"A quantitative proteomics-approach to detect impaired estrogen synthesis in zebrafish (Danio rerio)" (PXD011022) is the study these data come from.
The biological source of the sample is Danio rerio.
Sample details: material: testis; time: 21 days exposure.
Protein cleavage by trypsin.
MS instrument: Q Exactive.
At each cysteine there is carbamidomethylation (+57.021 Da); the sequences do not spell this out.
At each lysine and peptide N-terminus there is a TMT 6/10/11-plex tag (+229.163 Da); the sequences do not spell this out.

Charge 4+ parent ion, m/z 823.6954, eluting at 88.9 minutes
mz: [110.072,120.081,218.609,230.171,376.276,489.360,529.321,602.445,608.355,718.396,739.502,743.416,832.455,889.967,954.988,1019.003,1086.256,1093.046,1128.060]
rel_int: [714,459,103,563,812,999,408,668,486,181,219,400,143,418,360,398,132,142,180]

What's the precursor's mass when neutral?
The value is 3290.752 Da, the product of (m/z − 1.00728) and 4.

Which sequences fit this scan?
* LADVDKDGYLDDEEFALANHLIK (0.99)

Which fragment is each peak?
489.36 (y_2), 376.28 (y_1), 110.07 (imm H), 602.45 (y_3), 230.17 (whole tag), 608.36 (b_7++), 120.08 (imm F), 889.97 (b_12++), 529.32 (b_3), 743.42 (b_5), 1019.00 (b_14++), 739.50 (y_4), 718.40 (b_9++), 1128.06 (b_16++), 832.46 (b_11++)

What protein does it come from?
EH domain-containing protein 1a isoform X1 (ehd1a, A0AC58H618), residues 485 to 507; it is shared, with other genes numbering 1.

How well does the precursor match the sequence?
Calculated m/z 823.6984 implies an error of -3.6 ppm.

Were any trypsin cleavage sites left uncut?
1, C-terminal to K6.